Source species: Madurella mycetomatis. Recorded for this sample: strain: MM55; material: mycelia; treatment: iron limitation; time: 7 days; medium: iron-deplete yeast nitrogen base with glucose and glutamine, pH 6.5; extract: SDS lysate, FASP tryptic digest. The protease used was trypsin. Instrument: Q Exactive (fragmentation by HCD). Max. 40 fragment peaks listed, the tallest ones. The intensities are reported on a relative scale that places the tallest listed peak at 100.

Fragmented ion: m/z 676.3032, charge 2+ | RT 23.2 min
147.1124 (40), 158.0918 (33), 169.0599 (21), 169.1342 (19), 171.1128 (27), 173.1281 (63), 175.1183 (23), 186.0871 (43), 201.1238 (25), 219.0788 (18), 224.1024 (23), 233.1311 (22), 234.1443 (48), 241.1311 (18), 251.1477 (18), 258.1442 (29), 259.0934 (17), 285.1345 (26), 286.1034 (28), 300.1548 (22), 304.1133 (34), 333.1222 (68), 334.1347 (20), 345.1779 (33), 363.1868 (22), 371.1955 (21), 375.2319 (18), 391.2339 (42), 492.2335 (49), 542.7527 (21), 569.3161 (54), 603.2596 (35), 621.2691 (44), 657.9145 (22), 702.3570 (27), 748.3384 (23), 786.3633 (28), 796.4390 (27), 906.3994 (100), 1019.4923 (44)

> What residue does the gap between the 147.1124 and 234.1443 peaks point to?
Observed 87.0319, residue mass 87.0320, matched to serine (S).

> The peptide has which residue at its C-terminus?
K, lysine.

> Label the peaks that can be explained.
147.1124	y1 +K
234.1443	y2 +S
363.1868	y3 +E
492.2335	y4 +E
621.2691	y5 +E
906.3994	y8 +GEV
1019.4923	y9 +L
186.0871	b2 +NA
333.1222	b3 +M(+15.99)
345.1779	y3-H2O
603.2596	y5-H2O
169.0599	b2-NH3
158.0918	a2
171.1128	int LG
219.0788	int AM(+15.99)
259.0934	int EE
300.1548	int LGE

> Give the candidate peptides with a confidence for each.
  NAM(+15.99)LGEVEEESK	99%

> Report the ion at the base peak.
The signal at m/z 906.3994 is annotated y8: the last 8 residues (GEVEEESK), charge 1+.